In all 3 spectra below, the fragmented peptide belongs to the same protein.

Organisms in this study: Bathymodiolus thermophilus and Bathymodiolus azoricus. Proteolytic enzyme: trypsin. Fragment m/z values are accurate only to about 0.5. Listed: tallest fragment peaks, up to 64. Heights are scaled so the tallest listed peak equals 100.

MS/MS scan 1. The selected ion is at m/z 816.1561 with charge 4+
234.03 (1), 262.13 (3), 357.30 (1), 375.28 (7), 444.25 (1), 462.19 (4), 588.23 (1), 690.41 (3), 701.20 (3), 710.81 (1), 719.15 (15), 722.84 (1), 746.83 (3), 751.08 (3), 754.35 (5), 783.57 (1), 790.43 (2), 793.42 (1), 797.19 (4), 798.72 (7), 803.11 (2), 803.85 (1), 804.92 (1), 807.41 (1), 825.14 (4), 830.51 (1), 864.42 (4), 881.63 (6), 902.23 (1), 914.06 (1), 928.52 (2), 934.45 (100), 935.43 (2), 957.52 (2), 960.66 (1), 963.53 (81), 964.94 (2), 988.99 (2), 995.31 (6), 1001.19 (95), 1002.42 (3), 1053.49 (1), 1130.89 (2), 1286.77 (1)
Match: NFLSPITTKPWGSAIPDFRNEAEPSAEMR
P(correct): 0.99
Peak assignments: 262.13 -> b2; 375.28 -> b3; 462.19 -> b4; 690.41 -> y6; 719.15 -> y12++; 751.08 -> b14++; 754.35 -> y20+++; 825.14 -> y14++; 864.42 -> y23+++; 881.63 -> y15++; 934.45 -> y25+++; 963.53 -> y26+++; 1001.19 -> y27+++; 1130.89 -> y20++

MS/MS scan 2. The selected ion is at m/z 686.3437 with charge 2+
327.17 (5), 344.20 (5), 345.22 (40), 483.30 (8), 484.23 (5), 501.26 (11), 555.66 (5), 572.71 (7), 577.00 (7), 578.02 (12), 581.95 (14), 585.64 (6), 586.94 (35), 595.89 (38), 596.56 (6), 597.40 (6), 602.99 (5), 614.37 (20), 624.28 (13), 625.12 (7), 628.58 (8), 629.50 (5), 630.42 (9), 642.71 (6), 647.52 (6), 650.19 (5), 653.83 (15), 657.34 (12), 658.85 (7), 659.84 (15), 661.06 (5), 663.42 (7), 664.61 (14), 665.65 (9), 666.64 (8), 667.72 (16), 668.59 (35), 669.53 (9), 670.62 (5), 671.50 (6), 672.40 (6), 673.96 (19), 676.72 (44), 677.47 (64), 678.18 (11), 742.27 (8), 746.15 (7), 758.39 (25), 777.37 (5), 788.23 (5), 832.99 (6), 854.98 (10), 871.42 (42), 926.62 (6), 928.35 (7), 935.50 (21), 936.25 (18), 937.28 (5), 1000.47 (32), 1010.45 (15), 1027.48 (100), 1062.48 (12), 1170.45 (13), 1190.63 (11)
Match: SNGLELKEGVYY
P(correct): 0.99
Peak assignments: 327.17 -> y2-H2O; 344.20 -> a4; 345.22 -> y2; 501.26 -> y4 or b5; 595.89 -> b11++; 597.40 -> b6-NH3; 614.37 -> b6; 630.42 -> y5; 677.47 -> p-H2O++; 742.27 -> b7; 758.39 -> y6; 871.42 -> y7; 928.35 -> b9; 1000.47 -> y8; 1010.45 -> b10-NH3; 1027.48 -> b10; 1170.45 -> y10; 1190.63 -> b11

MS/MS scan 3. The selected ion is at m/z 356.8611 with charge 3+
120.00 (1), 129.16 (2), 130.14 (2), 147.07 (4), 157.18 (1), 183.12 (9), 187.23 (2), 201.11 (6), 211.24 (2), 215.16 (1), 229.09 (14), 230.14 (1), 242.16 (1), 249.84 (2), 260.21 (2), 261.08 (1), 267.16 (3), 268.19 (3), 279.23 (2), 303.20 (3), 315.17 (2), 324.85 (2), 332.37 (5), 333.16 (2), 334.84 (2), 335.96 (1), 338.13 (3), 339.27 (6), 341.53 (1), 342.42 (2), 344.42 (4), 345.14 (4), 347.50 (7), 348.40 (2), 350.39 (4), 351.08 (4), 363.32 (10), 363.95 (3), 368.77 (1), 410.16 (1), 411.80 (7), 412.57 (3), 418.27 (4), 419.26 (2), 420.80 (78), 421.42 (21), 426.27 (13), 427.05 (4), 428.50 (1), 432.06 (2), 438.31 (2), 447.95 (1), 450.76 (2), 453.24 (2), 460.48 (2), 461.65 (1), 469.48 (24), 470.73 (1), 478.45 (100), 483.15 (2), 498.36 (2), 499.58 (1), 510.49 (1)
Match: LDDGGLHTLK
P(correct): 0.99
Peak assignments: 147.07 -> y1; 229.09 -> b2; 260.21 -> y2; 363.32 -> y7++; 420.80 -> y8++; 469.48 -> y9-H2O++; 478.45 -> y9++

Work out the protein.
AprB (aprB, A8JZM2, Bathymodiolus thermophilus).

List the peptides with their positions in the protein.
NFLSPITTKPWGSAIPDFRNEAEPSAEMR (81-109), LDDGGLHTLK (123-132), SNGLELKEGVYY (133-144).

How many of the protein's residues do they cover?
35%, that is 51 of 144 residues.